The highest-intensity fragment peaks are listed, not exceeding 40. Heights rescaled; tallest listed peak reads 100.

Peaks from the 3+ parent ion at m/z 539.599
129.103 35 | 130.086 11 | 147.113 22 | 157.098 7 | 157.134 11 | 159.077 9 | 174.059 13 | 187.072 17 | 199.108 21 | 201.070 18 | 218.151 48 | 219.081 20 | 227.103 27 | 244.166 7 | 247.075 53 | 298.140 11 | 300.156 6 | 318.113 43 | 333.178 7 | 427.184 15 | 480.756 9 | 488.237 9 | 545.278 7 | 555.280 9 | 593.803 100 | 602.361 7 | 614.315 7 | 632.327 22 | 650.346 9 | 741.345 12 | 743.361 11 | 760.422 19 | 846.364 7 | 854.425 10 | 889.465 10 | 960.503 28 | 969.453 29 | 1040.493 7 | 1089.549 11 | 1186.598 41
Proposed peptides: {"MDALPEAEKGEIDAK": "very high"}
Elemental formula: C68H113N17O26S | Calculated monoisotopic mass: 1615.7763 Da | Backbone bonds with an ion: 11 of 14 | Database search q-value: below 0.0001 | Source protein: Small ribosomal subunit protein uS10m (RSM10, Q4IJK2) | Protein positions: 183-197 | Organism: Gibberella zeae | Measured neutral mass: 1615.775 Da | Stretches of unproven order: M1-D2, G10-I12
Ion assignments: 593.803: y11++ | 247.075: b2 | 218.151: y2 | 318.113: b3 | 1186.598: y11 | 129.103: y1-H2O | 960.503: y9 | 227.103: internal PE | 147.113: y1 | 632.327: y6 | 199.108: internal PE-CO | 219.081: a2 | 760.422: y7 | 187.072: internal DA | 427.184: internal PEAE | 1089.549: y10 | 130.086: y1-NH3 | 298.140: internal PEA | 889.465: y8 | 555.280: internal PEAEK | 159.077: internal DA-CO | 650.346: y12++ | 480.756: y9++ | 545.278: y10++ | 614.315: y6-H2O | 333.178: y3 | 300.156: internal DAL

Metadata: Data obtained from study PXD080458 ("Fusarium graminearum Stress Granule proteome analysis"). The sample material stems from Fusarium graminearum. Conditions of this sample: extract: stress granule-enriched fraction. Digestion: trypsin. The instrument used was Q Exactive.